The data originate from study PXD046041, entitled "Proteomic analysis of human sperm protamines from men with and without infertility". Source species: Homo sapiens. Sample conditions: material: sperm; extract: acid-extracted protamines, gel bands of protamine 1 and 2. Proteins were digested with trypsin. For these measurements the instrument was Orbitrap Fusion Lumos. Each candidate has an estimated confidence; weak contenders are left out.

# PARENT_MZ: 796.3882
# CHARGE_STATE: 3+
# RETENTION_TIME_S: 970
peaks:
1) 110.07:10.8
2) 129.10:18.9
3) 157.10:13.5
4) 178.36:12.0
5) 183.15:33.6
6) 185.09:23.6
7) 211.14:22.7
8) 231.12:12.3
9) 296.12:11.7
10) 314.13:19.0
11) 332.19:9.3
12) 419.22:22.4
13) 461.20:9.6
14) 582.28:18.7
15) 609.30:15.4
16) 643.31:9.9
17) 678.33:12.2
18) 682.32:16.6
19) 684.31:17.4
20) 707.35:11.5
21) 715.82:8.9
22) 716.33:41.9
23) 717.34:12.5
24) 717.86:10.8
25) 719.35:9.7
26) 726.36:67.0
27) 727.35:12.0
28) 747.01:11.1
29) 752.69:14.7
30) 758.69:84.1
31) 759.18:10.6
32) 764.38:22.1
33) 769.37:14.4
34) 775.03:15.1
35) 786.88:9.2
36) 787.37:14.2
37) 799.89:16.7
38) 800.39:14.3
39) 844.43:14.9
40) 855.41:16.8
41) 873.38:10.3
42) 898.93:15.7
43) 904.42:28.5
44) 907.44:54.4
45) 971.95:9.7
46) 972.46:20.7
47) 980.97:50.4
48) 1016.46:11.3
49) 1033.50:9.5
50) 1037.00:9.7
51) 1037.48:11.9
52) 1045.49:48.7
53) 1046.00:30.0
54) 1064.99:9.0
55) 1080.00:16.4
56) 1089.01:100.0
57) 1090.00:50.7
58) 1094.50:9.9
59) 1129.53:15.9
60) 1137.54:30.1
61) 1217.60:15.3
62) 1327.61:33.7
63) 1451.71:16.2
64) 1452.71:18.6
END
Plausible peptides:
* LPSEFSQFPHGQKGQHYSGQK: confident
Modified residues: none | Matched intensity: 64% | Backbone bonds with an ion: 14 of 20 | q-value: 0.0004 | Protein's organism: Homo sapiens | Measured neutral mass: 2386.143 Da
Ion assignments: y(3) = 332.19; y(4) = 419.22; y(5) = 582.28; y(6) = 719.35; y(8) = 904.42; y(11) = 1217.60; y(11)^2 = 609.30; y(13) = 1451.71; y(13)^2 = 726.36; y(14)^2 = 799.89; y(16)^2 = 907.44; y(17)^2 = 980.97; y(18)^2 = 1045.49; y(19)^2 = 1089.01; y(20)^2 = 1137.54; y(20)^3 = 758.69; b(2) = 211.14; b(9) = 1033.50; y(1)-18 = 129.10; y(13)-18^2 = 717.34; y(15)-17^2 = 855.41; y(16)-17^2 = 898.93; y(17)-18^2 = 971.95; y(17)-17^2 = 972.46; y(19)-18^2 = 1080.00; b(6)-18 = 643.31; b(9)-17 = 1016.46; a(2) = 183.15; internal PS-28 = 157.10; internal PS = 185.09; internal PSE-18 = 296.12; internal PSE = 314.13; imm(H) = 110.07; y(13) M+1 = 1452.71